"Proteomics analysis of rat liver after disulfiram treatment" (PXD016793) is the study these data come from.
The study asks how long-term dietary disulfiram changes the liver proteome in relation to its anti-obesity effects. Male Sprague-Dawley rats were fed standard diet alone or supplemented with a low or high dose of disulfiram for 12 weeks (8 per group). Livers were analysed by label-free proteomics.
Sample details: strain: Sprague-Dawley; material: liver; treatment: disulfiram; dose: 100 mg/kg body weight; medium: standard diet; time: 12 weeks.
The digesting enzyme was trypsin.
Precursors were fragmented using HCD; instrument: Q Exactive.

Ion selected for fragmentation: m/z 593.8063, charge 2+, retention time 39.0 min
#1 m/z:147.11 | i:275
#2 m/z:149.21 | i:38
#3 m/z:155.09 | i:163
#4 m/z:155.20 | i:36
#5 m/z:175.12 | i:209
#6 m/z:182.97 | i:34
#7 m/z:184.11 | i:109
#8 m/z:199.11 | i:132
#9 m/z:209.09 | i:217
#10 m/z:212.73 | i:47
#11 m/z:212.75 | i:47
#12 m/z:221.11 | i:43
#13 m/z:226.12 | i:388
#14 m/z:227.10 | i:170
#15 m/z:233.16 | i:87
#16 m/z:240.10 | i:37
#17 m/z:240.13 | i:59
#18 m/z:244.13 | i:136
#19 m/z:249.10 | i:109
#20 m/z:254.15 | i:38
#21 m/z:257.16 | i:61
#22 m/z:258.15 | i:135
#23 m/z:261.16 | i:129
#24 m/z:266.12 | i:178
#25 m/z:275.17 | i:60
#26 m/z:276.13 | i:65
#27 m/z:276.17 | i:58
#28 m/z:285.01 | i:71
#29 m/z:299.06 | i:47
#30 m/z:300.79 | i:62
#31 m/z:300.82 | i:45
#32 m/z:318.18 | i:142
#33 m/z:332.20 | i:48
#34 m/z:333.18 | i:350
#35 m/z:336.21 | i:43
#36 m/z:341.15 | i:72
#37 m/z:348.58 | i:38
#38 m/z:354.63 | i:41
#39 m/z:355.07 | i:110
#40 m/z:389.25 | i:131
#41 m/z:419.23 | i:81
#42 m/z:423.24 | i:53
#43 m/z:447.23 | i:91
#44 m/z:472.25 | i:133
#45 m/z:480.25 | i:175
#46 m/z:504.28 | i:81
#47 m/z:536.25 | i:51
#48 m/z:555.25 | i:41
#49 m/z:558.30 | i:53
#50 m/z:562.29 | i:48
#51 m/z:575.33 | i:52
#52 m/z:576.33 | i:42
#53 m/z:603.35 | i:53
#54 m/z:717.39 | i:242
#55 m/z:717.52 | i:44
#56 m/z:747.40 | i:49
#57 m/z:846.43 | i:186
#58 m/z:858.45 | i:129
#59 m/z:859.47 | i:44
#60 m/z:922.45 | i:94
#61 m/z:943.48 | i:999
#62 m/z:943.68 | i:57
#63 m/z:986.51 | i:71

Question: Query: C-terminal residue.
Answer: R (arginine).

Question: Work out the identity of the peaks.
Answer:
y1: 175.12
y2: 276.17
y3: 389.25
y4: 504.28
y5: 603.35
y6: 717.39
y7: 846.43
y8: 943.48
y8^2+: 472.25
b2: 244.13
b2-H2O: 226.12
b2-NH3: 227.10
b8-H2O^2+: 447.23
internal PEN: 341.15
internal PENVD: 555.25

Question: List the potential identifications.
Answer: DKPENVDITR
Reliability: firm, 99%

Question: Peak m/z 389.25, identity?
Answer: The ion observed at m/z 389.25 is y3. It represents the last 3 residues (ITR), charge 1+.

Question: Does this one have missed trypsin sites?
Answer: None were missed.